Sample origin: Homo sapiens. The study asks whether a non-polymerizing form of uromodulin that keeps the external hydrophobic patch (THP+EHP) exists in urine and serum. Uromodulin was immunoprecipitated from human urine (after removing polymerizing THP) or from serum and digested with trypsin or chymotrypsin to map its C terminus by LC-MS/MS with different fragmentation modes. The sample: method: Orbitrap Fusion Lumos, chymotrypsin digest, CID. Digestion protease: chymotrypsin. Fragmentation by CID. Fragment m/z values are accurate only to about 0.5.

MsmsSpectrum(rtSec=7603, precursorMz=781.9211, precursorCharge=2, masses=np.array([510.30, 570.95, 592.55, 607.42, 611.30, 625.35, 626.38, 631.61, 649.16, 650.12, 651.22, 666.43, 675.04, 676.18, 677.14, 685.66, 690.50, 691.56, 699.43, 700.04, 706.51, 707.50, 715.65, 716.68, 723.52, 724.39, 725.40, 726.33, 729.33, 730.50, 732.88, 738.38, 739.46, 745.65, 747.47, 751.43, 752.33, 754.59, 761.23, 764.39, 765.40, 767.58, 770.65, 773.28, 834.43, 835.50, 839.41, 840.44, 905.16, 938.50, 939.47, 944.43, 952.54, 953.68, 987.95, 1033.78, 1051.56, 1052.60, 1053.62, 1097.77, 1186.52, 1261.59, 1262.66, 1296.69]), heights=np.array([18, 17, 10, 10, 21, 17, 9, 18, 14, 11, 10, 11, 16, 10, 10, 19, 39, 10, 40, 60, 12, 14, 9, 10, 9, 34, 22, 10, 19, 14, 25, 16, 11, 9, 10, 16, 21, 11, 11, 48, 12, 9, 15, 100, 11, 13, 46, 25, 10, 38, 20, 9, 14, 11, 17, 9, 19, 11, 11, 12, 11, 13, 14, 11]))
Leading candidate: VDSPIIVDITKDTF [0.99]
Modified residues: none
Elemental formula: C71H115N15O24
Calculated monoisotopic mass: 1561.8239 Da
Error: +2.4 ppm
Explained intensity: 40%
Bonds covered: 9 of 13
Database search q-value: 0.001
Protein: Lysosomal acid glucosylceramidase (GBA1, P04062)
Position in protein: 437-450
Protein's organism: Homo sapiens
Neutral mass: 1561.828 Da
Order not fixed by the main ion series: V1-D2, P4-I5, D8-I9, K11-D12
What each peak is:
510.30 → y4
607.42 → b6-H2O
611.30 → y5
625.35 → b6
626.38 → b6 iso1
675.04 → y12(2+)
699.43 → b13(2+)
724.39 → y6 or b7
773.28 → parent-H2O(2+)
839.41 → y7
840.44 → y7 iso1
938.50 → y8
939.47 → y8 iso1
952.54 → b9
1051.56 → y9
1052.60 → y9 iso1
1261.59 → y11
1296.69 → b12